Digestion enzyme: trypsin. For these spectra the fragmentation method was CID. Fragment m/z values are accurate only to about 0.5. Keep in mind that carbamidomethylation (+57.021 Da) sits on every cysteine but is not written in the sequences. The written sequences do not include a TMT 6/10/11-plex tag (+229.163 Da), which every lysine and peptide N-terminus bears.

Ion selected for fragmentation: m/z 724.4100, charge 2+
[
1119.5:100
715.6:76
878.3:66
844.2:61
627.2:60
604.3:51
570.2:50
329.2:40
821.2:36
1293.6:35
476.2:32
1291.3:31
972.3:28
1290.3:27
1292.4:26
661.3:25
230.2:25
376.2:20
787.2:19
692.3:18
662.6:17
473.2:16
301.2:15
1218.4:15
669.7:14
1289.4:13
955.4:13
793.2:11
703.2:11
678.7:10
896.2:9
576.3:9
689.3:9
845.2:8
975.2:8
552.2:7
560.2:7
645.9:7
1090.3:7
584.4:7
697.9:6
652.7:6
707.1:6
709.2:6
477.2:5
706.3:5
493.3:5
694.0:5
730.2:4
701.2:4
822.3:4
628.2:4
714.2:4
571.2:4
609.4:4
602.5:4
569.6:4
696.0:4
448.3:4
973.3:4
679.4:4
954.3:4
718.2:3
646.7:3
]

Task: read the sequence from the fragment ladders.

With m/z 724.4100 and charge 2+, the precursor has a neutral mass of 1446.805 Da.

y ions read from the C-terminal end; the starting point is water plus a proton (19.018):
y1 376.2: +357.2 = K(+229.16)
y2 473.2: +97.0 = P
y3 570.2: +97.0 = P
y4 627.2: +57.0 = G
y5 787.2: +160.0 = C(+57.02)
y6 844.2: +57.0 = G
y7 972.3: +128.1 = Q
y8 1119.5: +147.2 = F
Beyond the last y ion, up to the whole peptide (MH+): 328.3 = V with the terminal +229.16

In the b series, reading runs from the N-terminus and begins at a proton (1.007):
b1 329.2: +328.2 = V with the terminal +229.16
b2 476.2: +147.0 = F
b3 604.3: +128.1 = Q
b4 661.3: +57.0 = G
b5 821.2: +159.9 = C(+57.02)
b6 878.3: +57.1 = G
b7 975.2: +96.9 = P
Mass difference, last b ion to MH+ minus H2O: 454.6 = perhaps K(+229.16) + P (order unknown)

The match is VFQGCGPPK (calculated mass 1446.806 Da).

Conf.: almost certain
Marked peaks: {"1119.5": "y8", "715.6": "precursor-H2O 2+", "878.3": "b6", "844.2": "y6", "627.2": "y4", "604.3": "b3", "570.2": "y3", "329.2": "b1", "821.2": "b5", "476.2": "b2", "972.3": "y7", "661.3": "b4", "376.2": "y1", "787.2": "y5", "473.2": "y2", "301.2": "a1", "955.4": "y7-NH3", "793.2": "a5", "576.3": "a3", "845.2": "y6 isotope", "975.2": "b7", "552.2": "y3-H2O", "560.2": "y8 2+", "477.2": "b2 isotope", "822.3": "b5 isotope", "628.2": "y4 isotope", "571.2": "y3 isotope", "448.3": "a2", "973.3": "y7 isotope", "954.3": "y7-H2O"}